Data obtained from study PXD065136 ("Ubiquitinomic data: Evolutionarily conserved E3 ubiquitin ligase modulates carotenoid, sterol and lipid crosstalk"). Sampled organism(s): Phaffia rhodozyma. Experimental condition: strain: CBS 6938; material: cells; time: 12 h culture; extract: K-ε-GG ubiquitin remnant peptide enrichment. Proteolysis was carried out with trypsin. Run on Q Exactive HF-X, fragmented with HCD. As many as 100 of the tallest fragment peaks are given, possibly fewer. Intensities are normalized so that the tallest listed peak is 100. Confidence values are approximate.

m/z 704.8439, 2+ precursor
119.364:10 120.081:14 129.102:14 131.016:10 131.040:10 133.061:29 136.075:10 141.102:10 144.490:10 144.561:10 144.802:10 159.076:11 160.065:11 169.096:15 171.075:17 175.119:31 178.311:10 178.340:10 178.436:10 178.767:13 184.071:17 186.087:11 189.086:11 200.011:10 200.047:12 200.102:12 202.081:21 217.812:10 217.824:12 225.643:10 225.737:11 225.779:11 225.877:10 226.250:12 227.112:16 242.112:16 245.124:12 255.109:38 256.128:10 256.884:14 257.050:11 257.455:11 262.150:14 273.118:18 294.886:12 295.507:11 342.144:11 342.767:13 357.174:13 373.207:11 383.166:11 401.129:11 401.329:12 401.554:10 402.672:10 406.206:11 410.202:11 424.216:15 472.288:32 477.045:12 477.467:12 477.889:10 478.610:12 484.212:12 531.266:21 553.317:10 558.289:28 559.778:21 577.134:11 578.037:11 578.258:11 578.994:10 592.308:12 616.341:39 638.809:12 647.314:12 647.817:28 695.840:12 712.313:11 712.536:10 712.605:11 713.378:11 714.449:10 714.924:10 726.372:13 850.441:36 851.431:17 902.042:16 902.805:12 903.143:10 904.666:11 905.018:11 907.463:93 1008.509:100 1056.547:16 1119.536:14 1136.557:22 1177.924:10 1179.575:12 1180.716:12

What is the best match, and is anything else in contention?
GGSAQTGFSGSPLSR [0.99]

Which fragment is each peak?
- immonium F, 120.08
- y1, 175.12
- b3-H2O, 184.07
- b3, 202.08
- GSP internal, 242.11
- y2-NH3, 245.12
- b4-H2O, 255.11
- y2, 262.15
- b4, 273.12
- b5-H2O, 383.17
- y4, 472.29
- b6-H2O, 484.21
- y11-H2O++, 559.78
- y6, 616.34
- y13++, 647.82
- precursor-H2O++, 695.84
- y8, 850.44
- y9, 907.46
- y10, 1008.51
- y11-NH3, 1119.54
- y11, 1136.56

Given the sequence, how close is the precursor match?
Error -0.7 ppm vs. calculated m/z 704.8444.

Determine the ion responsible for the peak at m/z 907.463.
Ion: y9. m/z: 907.463. Corresponds to the last 9 residues (GFSGSPLSR), charge 1+.